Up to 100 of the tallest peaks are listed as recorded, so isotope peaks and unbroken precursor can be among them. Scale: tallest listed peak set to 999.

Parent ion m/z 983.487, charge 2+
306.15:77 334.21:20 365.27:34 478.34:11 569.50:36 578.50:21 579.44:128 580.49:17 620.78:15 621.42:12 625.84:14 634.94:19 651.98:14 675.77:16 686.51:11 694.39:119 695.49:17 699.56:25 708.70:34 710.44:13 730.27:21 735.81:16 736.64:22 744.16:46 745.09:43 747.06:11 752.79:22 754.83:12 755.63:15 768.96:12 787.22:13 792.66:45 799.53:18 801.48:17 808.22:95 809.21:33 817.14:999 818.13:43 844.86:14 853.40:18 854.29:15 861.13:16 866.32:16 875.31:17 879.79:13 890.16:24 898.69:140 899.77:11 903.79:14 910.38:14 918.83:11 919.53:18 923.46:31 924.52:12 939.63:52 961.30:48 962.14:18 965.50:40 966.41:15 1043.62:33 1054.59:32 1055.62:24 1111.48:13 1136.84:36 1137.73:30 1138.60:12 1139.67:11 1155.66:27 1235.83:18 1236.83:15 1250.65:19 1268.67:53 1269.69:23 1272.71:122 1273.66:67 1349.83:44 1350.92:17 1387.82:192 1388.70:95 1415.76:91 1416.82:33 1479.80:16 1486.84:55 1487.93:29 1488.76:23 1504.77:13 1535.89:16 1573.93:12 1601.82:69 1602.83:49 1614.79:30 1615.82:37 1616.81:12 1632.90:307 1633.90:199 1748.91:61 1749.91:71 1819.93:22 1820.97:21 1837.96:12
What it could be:
1. [+57.0215]-IYPGENVGRGGDDTLFAK, 0.90
Modified residues: carbamidomethylation on the N-terminus
Cleavages seen: 10 of 17
Species: Bacillus subtilis
Residues the ladder does not order: P3-E5, N6-R9, G10-D12
Assigned peaks: y3 +FAK 365.27, y5 +TL 579.44, y6 +D 694.39, y9 +GGD 923.46, y13 1349.83, y16 +PGE 1632.90, y16++ 817.14, y17++ +Y 898.69, b9 1043.62, b12 +GGD 1272.71, b13 +D 1387.82, b14 +T 1488.76, b15 +L 1601.82, b16 +F 1748.91, b17 +A 1819.93, y16-H2O 1614.79, y16-NH3 1615.82, y16-H2O++ 808.22, a2 306.15, y5 M+1 580.49, y6 M+1 695.49, y9 M+1 924.52, b12 M+1 1273.66, y13 M+1 1350.92, b13 M+1 1388.70, b15 M+1 1602.83, y16-NH3 M+1 1616.81, y16 M+1 1633.90, b16 M+1 1749.91, b17 M+1 1820.97

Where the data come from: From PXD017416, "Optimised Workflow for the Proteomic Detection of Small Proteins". The sample was taken from Bacillus subtilis subsp. subtilis str. 168. It compares small protein enrichment on small-pore solid phase material, alternative proteases to trypsin (Lys-C, Arg-C, chymotrypsin) and a proteogenomic search database, and applies the protocol to cells grown under 14 conditions. Proteolysis: trypsin. Acquired with CID fragmentation. Expect fragment mass errors of up to 0.5 m/z.